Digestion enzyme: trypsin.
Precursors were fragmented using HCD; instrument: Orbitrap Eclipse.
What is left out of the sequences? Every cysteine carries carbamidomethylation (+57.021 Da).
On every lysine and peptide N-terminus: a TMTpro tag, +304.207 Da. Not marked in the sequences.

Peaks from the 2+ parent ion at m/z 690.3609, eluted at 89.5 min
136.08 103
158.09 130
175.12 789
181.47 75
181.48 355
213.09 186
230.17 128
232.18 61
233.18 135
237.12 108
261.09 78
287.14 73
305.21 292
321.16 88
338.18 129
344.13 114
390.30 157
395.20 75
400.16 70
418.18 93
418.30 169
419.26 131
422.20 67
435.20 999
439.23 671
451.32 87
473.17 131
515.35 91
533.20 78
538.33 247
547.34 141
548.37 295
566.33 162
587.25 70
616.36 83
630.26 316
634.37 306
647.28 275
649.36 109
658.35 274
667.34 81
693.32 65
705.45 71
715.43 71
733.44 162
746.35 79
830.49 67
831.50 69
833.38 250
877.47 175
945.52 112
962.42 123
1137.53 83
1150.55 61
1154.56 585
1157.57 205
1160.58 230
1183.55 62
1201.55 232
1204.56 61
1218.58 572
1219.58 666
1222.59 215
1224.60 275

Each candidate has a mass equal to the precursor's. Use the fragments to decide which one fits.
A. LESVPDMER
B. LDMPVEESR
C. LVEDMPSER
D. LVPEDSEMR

LESVPDMER, labeled A. Matched ions (b and y): 12 for A, 3 for B, 3 for C and 5 for D.

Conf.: firm, 99%
Fragment ions:
| m/z | ion |
|---|---|
| 435.20 | y3+ |
| 175.12 | y1+ |
| 630.26 | y5-NH3+ |
| 634.37 | b3+ |
| 305.21 | whole tag |
| 647.28 | y5+ |
| 833.38 | y7+ |
| 418.30 | b1+ |
| 733.44 | b4+ |
| 390.30 | a1+ |
| 547.34 | b2+ |
| 473.17 | int PDME |
| 158.09 | y1-NH3+ |
| 962.42 | y8+ |
| 344.13 | int PDM |
| 945.52 | b6+ |
| 418.18 | y3-NH3+ |
| 616.36 | b3-H2O+ |
| 746.35 | y6+ |
| 533.20 | y4-NH3+ |
| 287.14 | y2-NH3+ |
| 705.45 | a4+ |
| 715.43 | b4-H2O+ |
| 831.50 | b5+ M+1 |
| 830.49 | b5+ |